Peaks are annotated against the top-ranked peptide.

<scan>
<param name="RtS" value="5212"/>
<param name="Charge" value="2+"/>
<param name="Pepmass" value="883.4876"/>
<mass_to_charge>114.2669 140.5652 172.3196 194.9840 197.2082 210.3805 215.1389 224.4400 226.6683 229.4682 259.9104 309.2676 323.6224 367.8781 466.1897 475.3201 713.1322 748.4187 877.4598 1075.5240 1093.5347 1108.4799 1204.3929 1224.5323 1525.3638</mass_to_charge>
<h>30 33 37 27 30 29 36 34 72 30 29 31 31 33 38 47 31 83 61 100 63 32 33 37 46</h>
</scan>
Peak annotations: 215.1389 (y2-H2O); 475.3201 (b2); 748.4187 (b5); 877.4598 (b6); 1075.5240 (b8-H2O); 1093.5347 (b8)
Candidate: [TMTpro]-GLGTDEESILTLLT
Conf.: 80%
Observed mass: 1764.961 Da

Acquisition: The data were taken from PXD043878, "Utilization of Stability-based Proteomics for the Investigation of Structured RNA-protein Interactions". Sample from Homo sapiens. The sample: strain: LNCaP; material: nuclear lysate. Digested with trypsin. Acquisition details: instrument Orbitrap Exploris 480, fragmentation HCD.